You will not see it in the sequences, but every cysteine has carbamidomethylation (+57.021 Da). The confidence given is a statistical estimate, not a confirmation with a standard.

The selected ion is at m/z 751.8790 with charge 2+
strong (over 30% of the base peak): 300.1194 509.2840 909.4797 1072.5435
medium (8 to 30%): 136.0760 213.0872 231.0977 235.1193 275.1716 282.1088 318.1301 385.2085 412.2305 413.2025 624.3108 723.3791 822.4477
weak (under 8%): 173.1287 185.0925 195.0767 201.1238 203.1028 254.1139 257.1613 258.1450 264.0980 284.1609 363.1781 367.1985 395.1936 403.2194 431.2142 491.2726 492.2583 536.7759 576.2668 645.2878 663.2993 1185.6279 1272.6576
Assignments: y2 +QK = 275.1716, y3 +H = 412.2305, y4 +P = 509.2840, y5 +D = 624.3108, y6 +V = 723.3791, y7 +V = 822.4477, y8 +S = 909.4797, y9 +Y = 1072.5435, y9²⁺ = 536.7759, y10 +L = 1185.6279, y11 +S = 1272.6576, b2 +ET = 231.0977, b3 +S = 318.1301, b4 +L = 431.2142, y2-H2O = 257.1613, y2-NH3 = 258.1450, y4-H2O = 491.2726, y4-NH3 = 492.2583, b2-H2O = 213.0872, b3-H2O = 300.1194, b4-H2O = 413.2025, b5-H2O = 576.2668, b6-H2O = 663.2993, a2 = 203.1028, a4 = 403.2194, internal-SL-CO = 173.1287, internal-SL = 201.1238, internal-PH = 235.1193, internal-PHQ = 363.1781, imm Y = 136.0760
Ranking:
#1 ETSLYSVVDPHQK (0.99)
Calculated monoisotopic mass: 1501.7413 Da; Share of listed intensity explained: 88%; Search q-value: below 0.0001; Protein: Inositol 2-dehydrogenase (iolG, A0A6L9JH77); Position in protein: 25-37; Measured neutral mass: 1501.743 Da

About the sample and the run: Species: Photorhabdus laumondii. The proteins underwent trypsin digestion. The spectra were recorded on Q Exactive.